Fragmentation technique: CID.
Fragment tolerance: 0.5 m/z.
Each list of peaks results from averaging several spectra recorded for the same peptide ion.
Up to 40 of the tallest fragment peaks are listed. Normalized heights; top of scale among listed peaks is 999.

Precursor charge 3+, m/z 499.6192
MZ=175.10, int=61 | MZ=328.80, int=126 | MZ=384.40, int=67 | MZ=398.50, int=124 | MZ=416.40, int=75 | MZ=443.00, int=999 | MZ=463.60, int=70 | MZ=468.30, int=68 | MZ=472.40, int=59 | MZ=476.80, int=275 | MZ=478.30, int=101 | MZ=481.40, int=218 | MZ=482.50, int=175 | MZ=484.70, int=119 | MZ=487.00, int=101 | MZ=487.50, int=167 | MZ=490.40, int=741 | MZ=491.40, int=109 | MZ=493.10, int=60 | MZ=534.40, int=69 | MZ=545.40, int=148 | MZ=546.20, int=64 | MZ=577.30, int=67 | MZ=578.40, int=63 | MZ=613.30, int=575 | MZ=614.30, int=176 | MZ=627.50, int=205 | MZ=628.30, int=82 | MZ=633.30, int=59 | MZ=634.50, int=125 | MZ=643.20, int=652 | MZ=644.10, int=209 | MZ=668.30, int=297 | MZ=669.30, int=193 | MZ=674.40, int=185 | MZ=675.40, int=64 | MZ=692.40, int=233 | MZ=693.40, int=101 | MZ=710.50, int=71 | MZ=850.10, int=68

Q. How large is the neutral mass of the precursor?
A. With 1.00728 as the proton mass, (m/z − 1.00728) × 3 = 1495.836 Da.

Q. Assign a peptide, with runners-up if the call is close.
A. IVERDPLEEIKR
How sure: confident

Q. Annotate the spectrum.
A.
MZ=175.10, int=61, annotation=y1 | MZ=328.80, int=126, annotation=? | MZ=384.40, int=67, annotation=? | MZ=398.50, int=124, annotation=? | MZ=416.40, int=75, annotation=y3 | MZ=443.00, int=999, annotation=y7^2 | MZ=463.60, int=70, annotation=? | MZ=468.30, int=68, annotation=? | MZ=472.40, int=59, annotation=? | MZ=476.80, int=275, annotation=b8^2 | MZ=478.30, int=101, annotation=? | MZ=481.40, int=218, annotation=b4-NH3 | MZ=482.50, int=175, annotation=? | MZ=484.70, int=119, annotation=? | MZ=487.00, int=101, annotation=? | MZ=487.50, int=167, annotation=? | MZ=490.40, int=741, annotation=? | MZ=491.40, int=109, annotation=? | MZ=493.10, int=60, annotation=? | MZ=534.40, int=69, annotation=? | MZ=545.40, int=148, annotation=y4 | MZ=546.20, int=64, annotation=? | MZ=577.30, int=67, annotation=? | MZ=578.40, int=63, annotation=? | MZ=613.30, int=575, annotation=b5 | MZ=614.30, int=176, annotation=b5 13C | MZ=627.50, int=205, annotation=? | MZ=628.30, int=82, annotation=? | MZ=633.30, int=59, annotation=? | MZ=634.50, int=125, annotation=? | MZ=643.20, int=652, annotation=y10^2 | MZ=644.10, int=209, annotation=? | MZ=668.30, int=297, annotation=? | MZ=669.30, int=193, annotation=? | MZ=674.40, int=185, annotation=y5 | MZ=675.40, int=64, annotation=y5 13C | MZ=692.40, int=233, annotation=y11^2 or b6-H2O | MZ=693.40, int=101, annotation=? | MZ=710.50, int=71, annotation=b6 | MZ=850.10, int=68, annotation=?